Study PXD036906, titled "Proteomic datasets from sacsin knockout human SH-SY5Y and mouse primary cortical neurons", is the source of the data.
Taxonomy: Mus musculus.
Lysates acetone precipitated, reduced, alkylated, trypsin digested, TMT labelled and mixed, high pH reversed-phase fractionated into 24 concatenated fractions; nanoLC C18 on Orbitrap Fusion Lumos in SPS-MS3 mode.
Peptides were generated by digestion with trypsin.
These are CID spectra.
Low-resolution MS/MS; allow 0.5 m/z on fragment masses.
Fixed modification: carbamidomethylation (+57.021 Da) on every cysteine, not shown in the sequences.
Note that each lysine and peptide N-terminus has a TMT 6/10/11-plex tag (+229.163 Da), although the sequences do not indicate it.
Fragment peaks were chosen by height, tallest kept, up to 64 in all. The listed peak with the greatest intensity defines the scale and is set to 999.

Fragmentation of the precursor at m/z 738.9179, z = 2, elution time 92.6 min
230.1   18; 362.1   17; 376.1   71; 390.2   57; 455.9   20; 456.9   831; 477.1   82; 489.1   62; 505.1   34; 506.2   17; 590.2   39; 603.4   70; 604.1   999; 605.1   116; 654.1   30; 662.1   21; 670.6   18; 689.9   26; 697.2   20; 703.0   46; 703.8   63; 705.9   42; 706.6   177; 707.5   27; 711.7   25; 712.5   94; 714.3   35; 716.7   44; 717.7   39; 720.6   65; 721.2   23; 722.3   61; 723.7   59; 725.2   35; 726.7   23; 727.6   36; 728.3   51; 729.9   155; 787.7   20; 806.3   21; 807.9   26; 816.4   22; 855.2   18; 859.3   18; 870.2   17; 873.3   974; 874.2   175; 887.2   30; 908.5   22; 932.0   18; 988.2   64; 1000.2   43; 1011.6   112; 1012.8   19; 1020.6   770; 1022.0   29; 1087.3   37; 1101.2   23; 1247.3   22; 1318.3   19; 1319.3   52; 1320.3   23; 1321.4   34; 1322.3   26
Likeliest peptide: CVDPWLTK (confidence 0.98)
Mods: only the fixed ones; Chemical formula: C62[13C]8H111N13[15N]2O17S; Calculated monoisotopic mass: 1475.8212 Da; Precursor mass error: +0.0 ppm; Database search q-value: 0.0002; Source protein: E3 ubiquitin-protein ligase RNF13 (Rnf13, O54965); Observed mass: 1475.821 Da; Stretches of unproven order: P4-W5
Peak labels: {"y1": 376.1, "y2": 477.1, "b2": 489.1, "y3": 590.2, "b3": 604.1, "b3+i": 605.1, "parent-H2O^2": 729.9, "y5": 873.3, "y5+i": 874.2, "b5": 887.2, "y6": 988.2, "b6": 1000.2, "y7": 1087.3, "b7": 1101.2}